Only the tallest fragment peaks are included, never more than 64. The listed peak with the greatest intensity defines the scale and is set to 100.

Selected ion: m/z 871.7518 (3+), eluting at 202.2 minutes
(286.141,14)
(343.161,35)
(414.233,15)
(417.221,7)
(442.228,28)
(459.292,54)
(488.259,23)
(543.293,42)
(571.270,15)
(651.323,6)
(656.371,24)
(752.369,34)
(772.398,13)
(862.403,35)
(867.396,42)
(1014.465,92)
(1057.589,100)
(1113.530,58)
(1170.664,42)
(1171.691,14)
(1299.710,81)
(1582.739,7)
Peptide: GVMLAAISQC(+57.02)PEGSVVFDTYAAGNR (probable)
Molecular formula: C112H177N31O37S2
Monoisotopic mass: 2612.2363 Da
Cleavages seen: 10 of 24
Organism: Pseudomonas putida
Observed mass: 2612.234 Da
Peak identities: 417.221 (y4) | 488.259 (y5) | 651.323 (y6) | 752.369 (y7) | 867.396 (y8) | 1014.465 (y9) | 1113.530 (y10) | 1582.739 (y15) | 543.293 (b6) | 656.371 (b7)

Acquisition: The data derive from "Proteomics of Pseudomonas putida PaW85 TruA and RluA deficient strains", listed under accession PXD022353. Taxon: Pseudomonas putida KT2440. The sample: strain: PaW85 (KT2440 isogenic); material: whole cells; genotype: truA deletion; medium: M9 glucose + casamino acids; time: mid-log phase. The protein sample was treated with trypsin for digestion. The instrument used was LTQ Orbitrap XL.